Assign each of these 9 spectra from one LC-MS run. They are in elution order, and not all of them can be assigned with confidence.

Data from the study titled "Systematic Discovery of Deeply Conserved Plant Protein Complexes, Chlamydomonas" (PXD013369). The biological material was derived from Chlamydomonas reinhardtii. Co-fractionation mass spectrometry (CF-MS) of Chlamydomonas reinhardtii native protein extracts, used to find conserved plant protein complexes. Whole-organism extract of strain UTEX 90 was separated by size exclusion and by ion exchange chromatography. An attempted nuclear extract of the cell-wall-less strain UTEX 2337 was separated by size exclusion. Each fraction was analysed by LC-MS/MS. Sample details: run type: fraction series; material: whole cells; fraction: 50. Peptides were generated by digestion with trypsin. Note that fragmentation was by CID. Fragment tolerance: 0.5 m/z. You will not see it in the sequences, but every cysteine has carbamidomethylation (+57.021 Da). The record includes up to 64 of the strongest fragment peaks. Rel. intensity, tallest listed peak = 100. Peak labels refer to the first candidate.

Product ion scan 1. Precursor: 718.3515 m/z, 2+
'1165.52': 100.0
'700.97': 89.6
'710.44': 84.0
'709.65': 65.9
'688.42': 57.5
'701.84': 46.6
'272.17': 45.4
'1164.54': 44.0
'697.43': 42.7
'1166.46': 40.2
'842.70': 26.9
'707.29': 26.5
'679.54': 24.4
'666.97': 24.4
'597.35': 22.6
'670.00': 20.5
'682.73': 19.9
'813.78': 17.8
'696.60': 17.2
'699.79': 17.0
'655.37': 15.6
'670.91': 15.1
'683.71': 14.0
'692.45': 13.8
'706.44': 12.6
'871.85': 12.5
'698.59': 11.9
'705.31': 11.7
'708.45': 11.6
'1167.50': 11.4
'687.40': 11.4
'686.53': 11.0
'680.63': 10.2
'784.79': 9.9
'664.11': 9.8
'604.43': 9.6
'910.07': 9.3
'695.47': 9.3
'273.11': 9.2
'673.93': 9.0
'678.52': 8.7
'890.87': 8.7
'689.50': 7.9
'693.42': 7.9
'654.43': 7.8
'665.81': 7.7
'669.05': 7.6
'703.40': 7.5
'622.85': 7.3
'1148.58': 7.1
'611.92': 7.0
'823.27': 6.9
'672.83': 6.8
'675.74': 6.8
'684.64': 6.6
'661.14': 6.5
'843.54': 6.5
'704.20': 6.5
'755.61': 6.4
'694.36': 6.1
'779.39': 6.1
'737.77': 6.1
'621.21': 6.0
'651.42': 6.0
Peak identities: -
Putative IDs: none found

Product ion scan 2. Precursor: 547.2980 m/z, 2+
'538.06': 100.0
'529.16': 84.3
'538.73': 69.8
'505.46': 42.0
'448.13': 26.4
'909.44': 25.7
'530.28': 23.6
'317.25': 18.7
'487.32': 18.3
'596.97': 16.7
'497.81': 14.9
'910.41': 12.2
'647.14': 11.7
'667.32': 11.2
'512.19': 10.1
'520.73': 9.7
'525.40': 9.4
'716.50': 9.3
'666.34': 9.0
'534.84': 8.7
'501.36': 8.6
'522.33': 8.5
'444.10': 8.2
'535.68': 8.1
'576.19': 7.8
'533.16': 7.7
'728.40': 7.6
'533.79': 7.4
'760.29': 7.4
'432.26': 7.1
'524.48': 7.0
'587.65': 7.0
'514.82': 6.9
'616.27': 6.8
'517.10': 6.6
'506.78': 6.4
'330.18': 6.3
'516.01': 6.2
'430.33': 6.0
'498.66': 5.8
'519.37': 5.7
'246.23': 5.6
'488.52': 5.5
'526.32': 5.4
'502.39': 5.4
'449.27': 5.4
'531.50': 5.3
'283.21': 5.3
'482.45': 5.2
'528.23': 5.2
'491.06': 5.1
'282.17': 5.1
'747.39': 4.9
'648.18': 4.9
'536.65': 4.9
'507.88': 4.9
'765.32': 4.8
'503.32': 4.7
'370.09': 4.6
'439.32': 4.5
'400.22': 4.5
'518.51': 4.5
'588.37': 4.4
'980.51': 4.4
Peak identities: 538.73 is precursor-H2O++; 909.44 is y8+; 910.41 is y8+ 13C; 666.34 is y5+; 747.39 is y6-H2O+; 765.32 is y6+; 439.32 is y3+; 980.51 is y9+
Putative IDs:
#1 LAGSVQVYEK, probability 0.80

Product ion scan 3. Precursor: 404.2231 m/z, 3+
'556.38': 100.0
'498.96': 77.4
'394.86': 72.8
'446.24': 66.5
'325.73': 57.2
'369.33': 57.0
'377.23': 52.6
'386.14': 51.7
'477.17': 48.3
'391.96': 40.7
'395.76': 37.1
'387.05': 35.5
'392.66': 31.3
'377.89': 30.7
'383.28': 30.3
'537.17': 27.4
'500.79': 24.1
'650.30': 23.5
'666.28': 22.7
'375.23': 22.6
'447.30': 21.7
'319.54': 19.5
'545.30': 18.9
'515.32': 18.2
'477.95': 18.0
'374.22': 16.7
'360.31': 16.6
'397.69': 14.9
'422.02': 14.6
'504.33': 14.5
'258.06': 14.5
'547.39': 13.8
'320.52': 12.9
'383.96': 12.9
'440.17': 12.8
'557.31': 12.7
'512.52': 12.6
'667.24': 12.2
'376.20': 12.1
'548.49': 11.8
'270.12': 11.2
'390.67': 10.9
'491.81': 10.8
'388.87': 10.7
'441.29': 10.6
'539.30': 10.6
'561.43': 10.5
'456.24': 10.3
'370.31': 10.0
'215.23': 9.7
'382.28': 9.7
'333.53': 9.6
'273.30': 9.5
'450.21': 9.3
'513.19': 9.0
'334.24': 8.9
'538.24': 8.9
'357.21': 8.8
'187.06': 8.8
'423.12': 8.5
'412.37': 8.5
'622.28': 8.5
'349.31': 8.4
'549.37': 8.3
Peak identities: 556.38 is y10++; 446.24 is y4+; 383.28 is b7++; 666.28 is b6+; 375.23 is y3+; 447.30 is y4+ 13C; 545.30 is y5+; 667.24 is b6+ 13C; 273.30 is y5++; 187.06 is b2+
Putative IDs:
#1 VSQHDVVASLR, probability 0.55

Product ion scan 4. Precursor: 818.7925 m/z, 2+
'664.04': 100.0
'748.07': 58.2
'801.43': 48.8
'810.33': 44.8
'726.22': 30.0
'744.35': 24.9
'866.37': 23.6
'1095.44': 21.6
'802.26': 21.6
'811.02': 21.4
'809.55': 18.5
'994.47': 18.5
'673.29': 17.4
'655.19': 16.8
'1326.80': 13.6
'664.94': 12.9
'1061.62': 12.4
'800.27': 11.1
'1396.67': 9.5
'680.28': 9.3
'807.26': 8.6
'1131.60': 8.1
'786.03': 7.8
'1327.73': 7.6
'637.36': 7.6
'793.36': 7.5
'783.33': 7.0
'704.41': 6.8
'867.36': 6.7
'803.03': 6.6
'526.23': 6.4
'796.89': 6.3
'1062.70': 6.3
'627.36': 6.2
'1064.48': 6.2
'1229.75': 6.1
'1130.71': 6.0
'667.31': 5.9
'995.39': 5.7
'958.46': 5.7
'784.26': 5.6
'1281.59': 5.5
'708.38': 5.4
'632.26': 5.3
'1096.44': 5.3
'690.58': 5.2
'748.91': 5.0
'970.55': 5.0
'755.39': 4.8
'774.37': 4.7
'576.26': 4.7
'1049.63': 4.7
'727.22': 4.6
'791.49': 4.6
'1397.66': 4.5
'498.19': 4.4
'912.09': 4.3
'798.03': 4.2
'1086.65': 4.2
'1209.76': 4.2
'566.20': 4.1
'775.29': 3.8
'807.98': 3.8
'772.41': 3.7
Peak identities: -
Putative IDs: unassigned

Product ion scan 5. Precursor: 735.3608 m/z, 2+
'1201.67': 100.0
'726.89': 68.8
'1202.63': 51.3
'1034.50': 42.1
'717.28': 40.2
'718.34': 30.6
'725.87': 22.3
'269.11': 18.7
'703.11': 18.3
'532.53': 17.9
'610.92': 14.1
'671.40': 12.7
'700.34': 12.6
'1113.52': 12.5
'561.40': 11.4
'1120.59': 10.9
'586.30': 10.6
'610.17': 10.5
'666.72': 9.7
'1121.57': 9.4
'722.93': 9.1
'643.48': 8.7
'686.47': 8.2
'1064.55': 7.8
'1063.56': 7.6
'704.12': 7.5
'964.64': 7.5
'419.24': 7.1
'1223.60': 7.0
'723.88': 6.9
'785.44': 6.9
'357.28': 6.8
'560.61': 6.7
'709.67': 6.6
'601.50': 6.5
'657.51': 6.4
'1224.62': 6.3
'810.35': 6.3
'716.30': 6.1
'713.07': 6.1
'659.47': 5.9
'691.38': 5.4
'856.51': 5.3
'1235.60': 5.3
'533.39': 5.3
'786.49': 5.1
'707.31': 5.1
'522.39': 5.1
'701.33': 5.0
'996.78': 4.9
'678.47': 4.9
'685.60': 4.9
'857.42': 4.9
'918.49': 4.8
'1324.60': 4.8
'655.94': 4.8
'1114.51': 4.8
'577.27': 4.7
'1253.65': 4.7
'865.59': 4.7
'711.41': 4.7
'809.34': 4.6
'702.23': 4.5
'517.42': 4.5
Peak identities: 1201.67 is y11+; 1202.63 is y11+ 13C; 269.11 is b2+; 1113.52 is b10+; 666.72 is y12++; 686.47 is y6+; 357.28 is y3+; 601.50 is y11++; 1114.51 is b10+ 13C
Putative IDs:
#1 HMPMTEGITDPLK, probability 0.30

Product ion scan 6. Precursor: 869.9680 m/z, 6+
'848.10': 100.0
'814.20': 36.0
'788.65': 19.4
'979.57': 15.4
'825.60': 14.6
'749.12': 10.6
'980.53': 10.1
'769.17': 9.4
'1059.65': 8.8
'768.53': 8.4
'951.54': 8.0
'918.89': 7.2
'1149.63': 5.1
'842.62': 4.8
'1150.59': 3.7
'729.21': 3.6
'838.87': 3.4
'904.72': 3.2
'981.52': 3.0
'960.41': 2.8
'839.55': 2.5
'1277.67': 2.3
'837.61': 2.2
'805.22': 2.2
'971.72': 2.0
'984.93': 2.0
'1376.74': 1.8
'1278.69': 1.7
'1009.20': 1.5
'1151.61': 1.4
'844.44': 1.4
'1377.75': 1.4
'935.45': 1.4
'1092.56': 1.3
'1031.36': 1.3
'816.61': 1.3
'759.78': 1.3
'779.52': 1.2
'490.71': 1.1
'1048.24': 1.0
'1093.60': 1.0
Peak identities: -
Putative IDs: not identified

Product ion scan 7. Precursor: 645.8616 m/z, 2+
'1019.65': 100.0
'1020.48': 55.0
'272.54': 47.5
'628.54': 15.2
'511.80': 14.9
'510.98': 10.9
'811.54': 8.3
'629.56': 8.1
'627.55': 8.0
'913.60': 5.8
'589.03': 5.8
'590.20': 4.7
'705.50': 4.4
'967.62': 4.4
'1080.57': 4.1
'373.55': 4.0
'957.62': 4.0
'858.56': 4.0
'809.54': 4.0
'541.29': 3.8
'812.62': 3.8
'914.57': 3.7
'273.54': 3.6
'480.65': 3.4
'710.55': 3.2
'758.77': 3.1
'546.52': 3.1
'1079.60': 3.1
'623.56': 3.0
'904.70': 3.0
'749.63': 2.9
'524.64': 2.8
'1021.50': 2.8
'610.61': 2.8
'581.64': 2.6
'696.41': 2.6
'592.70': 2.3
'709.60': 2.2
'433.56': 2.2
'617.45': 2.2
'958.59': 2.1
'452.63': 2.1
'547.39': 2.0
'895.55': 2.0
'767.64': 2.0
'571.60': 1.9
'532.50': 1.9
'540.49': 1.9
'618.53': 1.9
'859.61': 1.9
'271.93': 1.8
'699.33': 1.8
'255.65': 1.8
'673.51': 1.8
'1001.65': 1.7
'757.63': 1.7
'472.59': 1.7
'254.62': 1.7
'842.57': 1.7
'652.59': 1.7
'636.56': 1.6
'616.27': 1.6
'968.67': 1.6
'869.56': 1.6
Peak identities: -
Putative IDs: no reliable match

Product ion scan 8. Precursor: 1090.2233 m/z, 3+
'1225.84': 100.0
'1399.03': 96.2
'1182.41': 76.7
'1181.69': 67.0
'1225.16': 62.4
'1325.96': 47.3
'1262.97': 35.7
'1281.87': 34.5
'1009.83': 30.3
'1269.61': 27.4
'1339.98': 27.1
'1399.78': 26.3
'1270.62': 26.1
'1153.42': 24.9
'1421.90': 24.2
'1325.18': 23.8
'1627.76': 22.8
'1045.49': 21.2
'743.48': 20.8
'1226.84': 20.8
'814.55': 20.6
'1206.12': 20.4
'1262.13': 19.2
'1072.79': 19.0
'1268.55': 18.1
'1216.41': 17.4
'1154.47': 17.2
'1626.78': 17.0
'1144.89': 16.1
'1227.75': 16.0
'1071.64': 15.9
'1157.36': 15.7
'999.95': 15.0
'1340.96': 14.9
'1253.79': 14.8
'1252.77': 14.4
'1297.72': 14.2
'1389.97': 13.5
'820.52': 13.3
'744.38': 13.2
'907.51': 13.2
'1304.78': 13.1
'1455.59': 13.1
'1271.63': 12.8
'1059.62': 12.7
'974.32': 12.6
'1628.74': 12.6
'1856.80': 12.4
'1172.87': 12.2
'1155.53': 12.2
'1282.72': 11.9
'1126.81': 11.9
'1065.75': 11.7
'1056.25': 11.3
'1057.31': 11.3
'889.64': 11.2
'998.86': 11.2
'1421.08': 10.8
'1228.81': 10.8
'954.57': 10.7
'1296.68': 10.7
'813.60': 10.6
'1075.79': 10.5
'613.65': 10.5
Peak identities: 1399.03 is y26++; 1181.69 is y22++; 1225.16 is y23++; 1281.87 is y24++; 1009.83 is y18++; 1153.42 is y21++; 1325.18 is y25++; 1045.49 is y19++; 1144.89 is b22++; 820.52 is b7+; 907.51 is b8+; 1455.59 is y27++; 974.32 is y17++
Putative IDs:
#1 DMLIFSLSGDTAALQVEQLAALEHDAPVWK, probability 0.90
From protein: Uncharacterized protein (CHLRE_03g192000v5, A8IWD6); Protein positions: 254-283

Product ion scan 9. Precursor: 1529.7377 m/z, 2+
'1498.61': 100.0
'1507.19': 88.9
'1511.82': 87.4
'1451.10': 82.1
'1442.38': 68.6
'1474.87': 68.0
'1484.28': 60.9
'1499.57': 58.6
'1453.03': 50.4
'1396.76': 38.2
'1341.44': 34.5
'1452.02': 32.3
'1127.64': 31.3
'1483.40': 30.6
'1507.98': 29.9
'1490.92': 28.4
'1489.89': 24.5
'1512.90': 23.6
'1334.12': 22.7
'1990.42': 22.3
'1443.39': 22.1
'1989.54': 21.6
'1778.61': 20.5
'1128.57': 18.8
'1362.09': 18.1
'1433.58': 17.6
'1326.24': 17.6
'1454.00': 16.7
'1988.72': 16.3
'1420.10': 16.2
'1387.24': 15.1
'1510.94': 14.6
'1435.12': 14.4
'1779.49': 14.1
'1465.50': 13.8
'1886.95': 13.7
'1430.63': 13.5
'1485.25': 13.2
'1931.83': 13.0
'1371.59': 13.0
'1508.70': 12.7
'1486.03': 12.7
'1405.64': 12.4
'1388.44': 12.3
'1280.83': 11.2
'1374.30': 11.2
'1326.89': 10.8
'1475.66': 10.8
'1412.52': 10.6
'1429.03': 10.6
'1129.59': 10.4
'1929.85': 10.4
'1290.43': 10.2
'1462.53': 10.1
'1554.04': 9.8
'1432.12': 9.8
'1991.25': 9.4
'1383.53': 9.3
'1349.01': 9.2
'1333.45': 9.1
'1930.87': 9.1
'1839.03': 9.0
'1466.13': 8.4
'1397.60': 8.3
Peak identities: -
Putative IDs: not identified